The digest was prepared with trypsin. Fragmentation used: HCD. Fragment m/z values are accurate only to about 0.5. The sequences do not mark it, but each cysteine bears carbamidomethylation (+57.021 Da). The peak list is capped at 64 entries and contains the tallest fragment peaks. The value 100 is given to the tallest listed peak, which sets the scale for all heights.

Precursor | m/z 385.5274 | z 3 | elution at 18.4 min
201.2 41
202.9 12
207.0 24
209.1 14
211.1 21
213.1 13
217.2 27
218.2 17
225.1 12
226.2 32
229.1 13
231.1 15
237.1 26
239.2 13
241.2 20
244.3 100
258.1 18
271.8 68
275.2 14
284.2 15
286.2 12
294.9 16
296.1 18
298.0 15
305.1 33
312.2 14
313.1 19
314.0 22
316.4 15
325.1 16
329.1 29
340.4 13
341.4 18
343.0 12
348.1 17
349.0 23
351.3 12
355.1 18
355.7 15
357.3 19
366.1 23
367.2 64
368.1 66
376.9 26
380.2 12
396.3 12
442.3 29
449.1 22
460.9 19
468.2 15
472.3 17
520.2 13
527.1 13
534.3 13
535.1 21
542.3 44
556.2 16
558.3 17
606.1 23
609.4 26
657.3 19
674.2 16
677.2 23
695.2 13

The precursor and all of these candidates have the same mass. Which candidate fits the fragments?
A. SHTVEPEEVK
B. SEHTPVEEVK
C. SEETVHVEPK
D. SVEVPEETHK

Answer: C, SEETVHVEPK. Series b and y, matched ions: 4 for A, 2 for B, 8 for C and 4 for D.

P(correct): 0.95
What each peak is: 244.3 is y2, 472.3 is y4, 609.4 is y5, 305.1 is y5++, 534.3 is y9++, 217.2 is b2, 226.2 is y2-H2O